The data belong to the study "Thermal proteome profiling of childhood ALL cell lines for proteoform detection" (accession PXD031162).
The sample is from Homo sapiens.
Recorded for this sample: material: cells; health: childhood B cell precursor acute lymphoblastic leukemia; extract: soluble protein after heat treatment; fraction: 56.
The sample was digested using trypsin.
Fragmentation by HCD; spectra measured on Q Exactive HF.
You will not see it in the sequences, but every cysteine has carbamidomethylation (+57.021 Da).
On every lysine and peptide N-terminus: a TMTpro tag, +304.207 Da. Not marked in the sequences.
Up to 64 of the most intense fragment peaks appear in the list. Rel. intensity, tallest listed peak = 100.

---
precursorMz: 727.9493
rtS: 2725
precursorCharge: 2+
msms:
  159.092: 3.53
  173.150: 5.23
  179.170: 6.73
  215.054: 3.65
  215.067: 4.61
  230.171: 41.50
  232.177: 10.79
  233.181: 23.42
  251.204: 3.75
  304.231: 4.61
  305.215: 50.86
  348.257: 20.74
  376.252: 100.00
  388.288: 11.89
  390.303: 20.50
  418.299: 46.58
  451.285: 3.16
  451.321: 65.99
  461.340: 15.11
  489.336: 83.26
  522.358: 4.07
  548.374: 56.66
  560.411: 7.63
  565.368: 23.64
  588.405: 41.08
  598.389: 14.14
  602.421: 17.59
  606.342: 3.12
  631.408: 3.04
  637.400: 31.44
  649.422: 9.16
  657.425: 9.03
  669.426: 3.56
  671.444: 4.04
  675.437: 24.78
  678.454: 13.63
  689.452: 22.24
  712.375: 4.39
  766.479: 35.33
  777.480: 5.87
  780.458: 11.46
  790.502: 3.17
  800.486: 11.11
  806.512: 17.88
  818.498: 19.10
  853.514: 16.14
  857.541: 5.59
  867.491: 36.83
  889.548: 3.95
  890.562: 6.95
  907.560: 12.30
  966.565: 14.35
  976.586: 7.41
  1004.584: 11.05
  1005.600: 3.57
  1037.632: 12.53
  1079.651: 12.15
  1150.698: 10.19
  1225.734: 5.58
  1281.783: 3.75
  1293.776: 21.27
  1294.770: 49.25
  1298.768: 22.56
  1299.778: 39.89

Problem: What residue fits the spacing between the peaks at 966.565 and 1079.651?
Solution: Taking the difference yields 113.086, in agreement with leucine or isoleucine (L/I), residue mass 113.084.

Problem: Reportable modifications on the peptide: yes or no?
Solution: Yes; methylation on E5.

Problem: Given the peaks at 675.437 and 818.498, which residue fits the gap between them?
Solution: Taking the difference yields 143.061, in agreement with glutamate (E) with methylation, residue mass 143.058.

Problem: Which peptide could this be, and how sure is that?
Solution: ALVSE[Methyl]WK [90%]

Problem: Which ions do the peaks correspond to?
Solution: 451.32 -> y1 +K; 637.40 -> y2 +W; 780.46 -> y3 +E[Methyl]; 867.49 -> y4 +S; 966.57 -> y5 +V; 1079.65 -> y6 +L; 376.25 -> b1 +A; 489.34 -> b2 +L; 588.41 -> b3 +V; 675.44 -> b4 +S; 818.50 -> b5 +E[Methyl]; 1004.58 -> b6 +W; 657.43 -> b4-H2O; 800.49 -> b5-H2O; 348.26 -> a1; 461.34 -> a2; 560.41 -> a3; 790.50 -> a5; 976.59 -> a6; 159.09 -> immonium W; 305.22 -> cleaved tag

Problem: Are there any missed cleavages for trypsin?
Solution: No site was missed.

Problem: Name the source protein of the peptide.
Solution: DNA damage-binding protein 1 (DDB1, Q16531), residues 485 to 491.